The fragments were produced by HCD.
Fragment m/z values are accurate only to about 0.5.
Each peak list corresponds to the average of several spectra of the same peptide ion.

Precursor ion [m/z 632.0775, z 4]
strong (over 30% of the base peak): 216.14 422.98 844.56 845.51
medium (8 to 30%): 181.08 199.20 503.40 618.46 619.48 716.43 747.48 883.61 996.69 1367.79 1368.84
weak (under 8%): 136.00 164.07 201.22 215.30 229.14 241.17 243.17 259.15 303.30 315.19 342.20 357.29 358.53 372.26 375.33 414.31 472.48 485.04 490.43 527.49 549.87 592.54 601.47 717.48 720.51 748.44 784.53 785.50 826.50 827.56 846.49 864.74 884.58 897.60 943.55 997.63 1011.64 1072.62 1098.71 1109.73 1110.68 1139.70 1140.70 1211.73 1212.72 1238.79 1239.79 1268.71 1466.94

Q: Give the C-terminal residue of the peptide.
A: Residue: lysine (K).

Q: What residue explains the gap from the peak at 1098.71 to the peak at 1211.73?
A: The gap comes to 113.02. The residue that fits is leucine or isoleucine (L/I), residue mass 113.08.

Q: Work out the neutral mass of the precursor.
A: By the relation M = (m/z − 1.00728) × 4, M is 2524.281 Da.

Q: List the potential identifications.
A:
1) SQVEQLLHYILEEVPEDAERK | 99%

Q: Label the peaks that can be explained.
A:
  303.30 y2
  503.40 y4
  618.46 y5
  747.48 y6
  844.56 y7
  422.98 y7²⁺
  943.55 y8
  472.48 y8²⁺
  1072.62 y9
  864.74 y14²⁺
  216.14 b2
  315.19 b3
  1098.71 b9
  549.87 b9²⁺
  1211.73 b10
  414.31 y3-H2O
  826.50 y7-H2O
  199.20 b2-NH3
  619.48 y5+i
  748.44 y6+i
  845.51 y7+i
  1212.72 b10+i

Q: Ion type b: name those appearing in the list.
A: b2, b3, b9 and b10.